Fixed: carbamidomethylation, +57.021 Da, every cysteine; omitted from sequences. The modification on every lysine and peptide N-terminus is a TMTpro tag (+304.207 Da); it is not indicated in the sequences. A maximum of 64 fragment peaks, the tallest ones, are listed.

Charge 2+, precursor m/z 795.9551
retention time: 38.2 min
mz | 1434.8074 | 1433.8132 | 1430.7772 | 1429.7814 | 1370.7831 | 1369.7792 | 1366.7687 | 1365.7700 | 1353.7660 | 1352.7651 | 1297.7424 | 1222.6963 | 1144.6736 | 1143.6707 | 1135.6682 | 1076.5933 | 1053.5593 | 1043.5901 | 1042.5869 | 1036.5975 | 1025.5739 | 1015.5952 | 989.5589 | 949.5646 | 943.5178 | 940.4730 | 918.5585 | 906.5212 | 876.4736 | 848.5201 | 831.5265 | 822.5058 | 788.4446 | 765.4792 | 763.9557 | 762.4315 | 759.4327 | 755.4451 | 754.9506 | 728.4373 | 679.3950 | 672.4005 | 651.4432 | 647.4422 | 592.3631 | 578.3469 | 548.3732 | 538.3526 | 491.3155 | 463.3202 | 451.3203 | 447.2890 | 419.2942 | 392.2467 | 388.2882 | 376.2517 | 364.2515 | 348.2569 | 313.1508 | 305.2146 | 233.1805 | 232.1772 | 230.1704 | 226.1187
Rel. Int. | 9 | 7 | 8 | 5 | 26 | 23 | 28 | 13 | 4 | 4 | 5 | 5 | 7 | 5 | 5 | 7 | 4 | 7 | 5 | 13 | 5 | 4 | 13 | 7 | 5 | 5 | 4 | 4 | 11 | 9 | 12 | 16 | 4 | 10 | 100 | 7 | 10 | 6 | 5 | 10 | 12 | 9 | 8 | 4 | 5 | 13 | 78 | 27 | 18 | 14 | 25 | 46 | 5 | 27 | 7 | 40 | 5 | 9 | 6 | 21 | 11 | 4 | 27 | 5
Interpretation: SVSTM(+15.99)NLSK
Reliability: 0.99
Theoretical neutral mass: 1589.8944 Da | Matched intensity: 42% | Backbone bonds with an ion: 8 of 8 | Order not shown by the fragments: none
Ions assigned:
ion	m/z
whole tag	305.2146
a1	364.2515
b1	392.2467
y1	451.3203
a2	463.3202
b2	491.3155
y2	538.3526
b3	578.3469
y3	651.4432
b4	679.3950
b5-CH4SO	762.4315
precursor-CH4SO 2+	763.9557
y4	765.4792
y5-CH4SO	848.5201
b6-CH4SO	876.4736
b6	940.4730
y6-CH4SO	949.5646
b7-CH4SO	989.5589
y7-CH4SO	1036.5975
b7	1053.5593
b8-CH4SO	1076.5933
y8-CH4SO	1135.6682
Probably co-isolated: AAPQSPSVPK (2+), giving b2 447.2890, y2 548.3732, y3 647.4422, b4 672.4005, b5 759.4327, y5 831.5265, y6 918.5585, b7 943.5178, b8 1042.5869, y8 1143.6707

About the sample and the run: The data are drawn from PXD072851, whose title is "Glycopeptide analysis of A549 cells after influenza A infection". The sample: organism: Homo sapiens; influenza A virus; strain: A549; material: cells; fraction: F13. Peptides were produced with trypsin as the protease. Precursor fragmentation: HCD.